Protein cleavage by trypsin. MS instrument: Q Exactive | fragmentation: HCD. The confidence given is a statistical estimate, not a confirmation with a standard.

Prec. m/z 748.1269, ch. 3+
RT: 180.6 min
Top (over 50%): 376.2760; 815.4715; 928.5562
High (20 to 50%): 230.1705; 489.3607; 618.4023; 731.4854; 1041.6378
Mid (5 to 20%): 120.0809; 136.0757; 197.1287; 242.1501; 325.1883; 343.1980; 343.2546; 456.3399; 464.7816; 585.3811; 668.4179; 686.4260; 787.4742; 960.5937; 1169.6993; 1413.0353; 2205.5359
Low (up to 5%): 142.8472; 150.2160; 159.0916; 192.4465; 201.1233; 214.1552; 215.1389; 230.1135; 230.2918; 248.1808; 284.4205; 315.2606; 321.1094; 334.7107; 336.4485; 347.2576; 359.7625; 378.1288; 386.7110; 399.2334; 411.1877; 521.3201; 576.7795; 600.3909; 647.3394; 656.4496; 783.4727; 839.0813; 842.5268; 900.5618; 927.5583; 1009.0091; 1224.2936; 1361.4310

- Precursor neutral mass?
  The calculation (m/z − 1.00728) × 3 returns 2241.359 Da.

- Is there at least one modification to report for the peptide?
  Yes, namely a TMT 6/10/11-plex tag on the N-terminus and a TMT 6/10/11-plex tag on K15.

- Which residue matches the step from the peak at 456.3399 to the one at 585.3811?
  A difference of 129.0412 is observed; it matches glutamate (E), residue mass 129.0426.

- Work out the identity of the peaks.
  y1 +K[+229.1629] at 376.28, y2 +L at 489.36, y3 +E at 618.40, y4 +L at 731.49, y6 +TQ at 960.59, b1 +[+229.1629]-L at 343.25, b2 +I at 456.34, b3 +E at 585.38, b4 +T at 686.43, b5 +E at 815.47, b6 +L at 928.56, b7 +L at 1041.64, b8 +Q at 1169.70, y3-H2O at 600.39, y5-NH3 at 842.53, b4-H2O at 668.42, a1 at 315.26, a5 at 787.47, a6 at 900.56, int(LT-H2O) at 197.13, int(LQ-CO) at 214.16, int(LT) at 215.14, int(TQ) at 230.11, int(LQ) at 242.15, int(QLT-H2O) at 325.19, int(QLT) at 343.20, whole tag at 230.17

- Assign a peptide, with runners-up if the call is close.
  * [+229.1629]-LIETELLQLTQLELK[+229.1629], firm

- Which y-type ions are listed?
  y1, y2, y3, y4 and y6.

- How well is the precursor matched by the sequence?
  With a calculated m/z of 748.1273, the error comes to -0.6 ppm.